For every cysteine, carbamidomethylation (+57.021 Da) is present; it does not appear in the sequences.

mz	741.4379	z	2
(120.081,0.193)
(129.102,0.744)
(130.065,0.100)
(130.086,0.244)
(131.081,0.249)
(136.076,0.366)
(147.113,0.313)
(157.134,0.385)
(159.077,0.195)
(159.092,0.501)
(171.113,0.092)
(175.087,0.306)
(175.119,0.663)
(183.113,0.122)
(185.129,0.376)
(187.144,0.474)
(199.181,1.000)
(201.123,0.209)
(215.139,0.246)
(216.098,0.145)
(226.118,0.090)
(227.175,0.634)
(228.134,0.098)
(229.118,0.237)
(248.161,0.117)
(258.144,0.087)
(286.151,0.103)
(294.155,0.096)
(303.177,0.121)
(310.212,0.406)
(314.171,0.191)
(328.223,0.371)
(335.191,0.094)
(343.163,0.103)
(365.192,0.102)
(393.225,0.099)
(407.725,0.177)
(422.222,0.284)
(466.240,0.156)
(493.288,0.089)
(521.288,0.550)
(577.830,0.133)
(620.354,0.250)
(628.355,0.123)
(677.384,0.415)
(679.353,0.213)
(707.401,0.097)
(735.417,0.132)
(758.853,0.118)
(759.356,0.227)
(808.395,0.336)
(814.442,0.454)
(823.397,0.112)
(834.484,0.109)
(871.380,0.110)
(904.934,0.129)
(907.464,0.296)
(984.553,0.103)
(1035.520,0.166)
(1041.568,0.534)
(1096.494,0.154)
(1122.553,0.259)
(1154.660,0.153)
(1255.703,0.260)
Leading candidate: IITIGGIHGVVSSTK (confidence 99%)
Precursor mass error: -0.1 ppm | Share of listed intensity explained: 54% | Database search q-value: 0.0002 | Measured neutral mass: 1480.861 Da
Assignments:
199.181	a2+
129.102	y1-H2O+
227.175	b2+
521.288	y5+
1041.568	y11+
187.144	int. IT-CO
814.442	y8+
677.384	y7+
310.212	b3-H2O+
328.223	b3+
147.113	y1+
422.222	y4+
1255.703	y13+
620.354	y6+
215.139	int. IT
130.086	y1-NH3+
407.725	y8++
1154.660	y12+
577.830	y12++
628.355	y13++
248.161	y2+
984.553	y10+
365.192	int. GGIH
393.225	int. HGVV
228.134	int. IGG
294.155	int. HGV
335.191	y3+
171.113	int. IG

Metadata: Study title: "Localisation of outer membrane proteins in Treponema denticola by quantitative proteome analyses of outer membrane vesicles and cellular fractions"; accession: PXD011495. organism=Treponema denticola ATCC 35405. Conditions of this sample: strain: ATCC 35405. Proteins were subjected to digestion with trypsin. These spectra were measured on Q Exactive.